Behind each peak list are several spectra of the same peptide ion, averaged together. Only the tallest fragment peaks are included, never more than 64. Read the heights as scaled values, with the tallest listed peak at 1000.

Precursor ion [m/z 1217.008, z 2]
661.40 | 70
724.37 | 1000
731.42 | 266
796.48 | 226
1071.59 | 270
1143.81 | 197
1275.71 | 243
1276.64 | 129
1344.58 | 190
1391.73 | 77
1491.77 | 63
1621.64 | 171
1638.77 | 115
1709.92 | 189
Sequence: Q[+0.9840]YNLDNM[+15.9949]M[+15.9949]DGFYIAPAFM[+15.9949]DK
Estimated confidence: long shot
Could also be: QYN[+0.9840]LDNM[+15.9949]M[+15.9949]DGFYIAPAFM[+15.9949]DK, long shot; QYNLDN[+0.9840]M[+15.9949]M[+15.9949]DGFYIAPAFM[+15.9949]DK, long shot
These differ only in where the modification sits.
Interpreted peaks (top candidate): {"y_6": 724.37, "b_6-H2O": 731.42, "y_9": 1071.59, "y_19-H2O++": 1143.81, "y_11": 1275.71, "y_11 13C": 1276.64, "b_11-H2O": 1344.58, "b_13-NH3": 1621.64, "b_13": 1638.77, "b_14": 1709.92}

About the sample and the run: The analysed material came from Arabidopsis thaliana. Fragmentation was done with CID. Fragment tolerance: 0.5 m/z.